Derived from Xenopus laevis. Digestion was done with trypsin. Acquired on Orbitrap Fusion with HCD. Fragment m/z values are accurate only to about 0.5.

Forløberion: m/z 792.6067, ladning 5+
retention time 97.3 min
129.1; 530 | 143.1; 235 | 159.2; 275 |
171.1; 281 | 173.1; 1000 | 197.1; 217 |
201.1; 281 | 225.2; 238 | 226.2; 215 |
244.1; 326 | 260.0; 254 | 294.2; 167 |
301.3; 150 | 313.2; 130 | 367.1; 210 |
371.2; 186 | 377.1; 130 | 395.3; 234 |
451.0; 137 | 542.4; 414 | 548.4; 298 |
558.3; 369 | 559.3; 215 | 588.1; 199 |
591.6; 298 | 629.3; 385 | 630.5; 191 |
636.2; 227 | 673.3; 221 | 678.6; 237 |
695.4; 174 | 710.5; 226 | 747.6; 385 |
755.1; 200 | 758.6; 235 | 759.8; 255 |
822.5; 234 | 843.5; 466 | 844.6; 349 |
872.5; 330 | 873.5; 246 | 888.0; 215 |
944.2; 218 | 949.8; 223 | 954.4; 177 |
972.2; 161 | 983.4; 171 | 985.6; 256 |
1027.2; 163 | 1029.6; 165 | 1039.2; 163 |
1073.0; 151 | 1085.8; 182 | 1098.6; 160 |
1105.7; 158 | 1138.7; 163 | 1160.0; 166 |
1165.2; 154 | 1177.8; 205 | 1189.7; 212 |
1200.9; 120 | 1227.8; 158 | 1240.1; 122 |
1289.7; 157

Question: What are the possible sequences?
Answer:
- VASHPVLSHDDIFHSFLNQESGWKELLNEAGLQLK: 0.99

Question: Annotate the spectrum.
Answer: 129.1: y1-H2O; 143.1: a2; 159.2: imm. W; 171.1: b2; 260.0: y2; 377.1: b4-H2O; 395.3: b4; 558.3: y5; 629.3: y6; 630.5: y6 M+1; 673.3: b18+++; 678.6: y12++; 758.6: y7; 843.5: y15++; 872.5: y8; 972.2: y17++; 985.6: y9; 1073.0: b19++; 1085.8: y19++; 1098.6: y10; 1227.8: y11

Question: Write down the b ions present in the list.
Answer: b2, b4, b18 and b19.

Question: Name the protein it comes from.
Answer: PX domain-containing protein (XELAEV_18044348mg, A0A974BYJ3), residues 191 to 225.

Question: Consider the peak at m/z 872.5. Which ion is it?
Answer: m/z 872.5 is assigned as y8, that is, the last 8 residues (NEAGLQLK), charge 1+.

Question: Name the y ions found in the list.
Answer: y2, y5, y6, y7, y8, y9, y10, y11, y12, y15, y17 and y19.